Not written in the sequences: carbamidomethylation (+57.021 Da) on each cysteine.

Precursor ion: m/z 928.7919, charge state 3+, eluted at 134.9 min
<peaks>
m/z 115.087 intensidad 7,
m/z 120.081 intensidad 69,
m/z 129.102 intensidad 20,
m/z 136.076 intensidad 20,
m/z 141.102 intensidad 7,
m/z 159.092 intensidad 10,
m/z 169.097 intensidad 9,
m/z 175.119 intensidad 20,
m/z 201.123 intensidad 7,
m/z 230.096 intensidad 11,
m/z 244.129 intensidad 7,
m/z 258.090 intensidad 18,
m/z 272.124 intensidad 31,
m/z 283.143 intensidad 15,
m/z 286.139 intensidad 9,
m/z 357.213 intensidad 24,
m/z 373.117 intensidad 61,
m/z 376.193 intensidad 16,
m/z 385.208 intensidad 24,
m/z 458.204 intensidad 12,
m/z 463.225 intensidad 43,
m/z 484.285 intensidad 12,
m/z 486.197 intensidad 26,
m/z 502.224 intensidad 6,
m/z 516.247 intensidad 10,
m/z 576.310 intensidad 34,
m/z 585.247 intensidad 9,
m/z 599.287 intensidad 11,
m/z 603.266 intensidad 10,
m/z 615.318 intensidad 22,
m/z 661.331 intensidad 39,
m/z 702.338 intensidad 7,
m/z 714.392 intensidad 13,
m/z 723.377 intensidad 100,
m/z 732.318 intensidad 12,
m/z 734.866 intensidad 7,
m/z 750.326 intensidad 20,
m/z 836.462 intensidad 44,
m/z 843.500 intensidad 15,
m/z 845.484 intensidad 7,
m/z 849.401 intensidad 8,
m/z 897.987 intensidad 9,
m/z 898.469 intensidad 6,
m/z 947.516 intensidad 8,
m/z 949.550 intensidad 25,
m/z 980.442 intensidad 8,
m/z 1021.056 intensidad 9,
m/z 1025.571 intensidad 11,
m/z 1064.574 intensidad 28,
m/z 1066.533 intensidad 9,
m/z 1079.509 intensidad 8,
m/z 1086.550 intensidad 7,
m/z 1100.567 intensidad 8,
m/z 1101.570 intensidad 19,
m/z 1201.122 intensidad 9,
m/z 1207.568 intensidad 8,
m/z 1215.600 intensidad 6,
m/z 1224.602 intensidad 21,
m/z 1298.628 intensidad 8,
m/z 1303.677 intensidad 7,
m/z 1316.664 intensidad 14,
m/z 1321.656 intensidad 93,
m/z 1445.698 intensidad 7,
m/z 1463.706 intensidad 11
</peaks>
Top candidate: VGDIVMVKEDETFPCDLIFLSSNR
Posterior probability: 0.99
Modified residues: only the fixed ones
Elemental formula: C122H194N30O40S2
Matched intensity: 71%
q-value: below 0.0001
Neutral mass: 2783.354 Da
Stretches of unproven order: V1-D3, V5-M6, K8-D10, S22-N23
Marked peaks:
175.119  y1
376.193  y3
463.225  y4
576.310  y5
723.377  y6
836.462  y7
949.550  y8
1064.574  y9
1224.602  y10
1321.656  y11
661.331  y11++
734.866  y12++
272.124  b3
385.208  b4
615.318  b6
714.392  b7
1086.550  b10
1215.600  b11
1463.706  b13
1207.568  y10-NH3
1298.628  b12-H2O
1445.698  b13-H2O
129.102  a2
244.129  a3
357.213  a4
201.123  int(LS)
230.096  int(PC-CO)
258.090  int(PC)
286.139  int(GDI)
373.117  int(PCD)
599.287  int(PCDLI)
120.081  Imm-F

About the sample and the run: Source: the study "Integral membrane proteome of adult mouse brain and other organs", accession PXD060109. Taxon: Mus musculus. Sample details: genotype: wild type; material: kidney; extract: integral membrane fraction (carbonate-extracted); time: adult. Digestion was done with trypsin.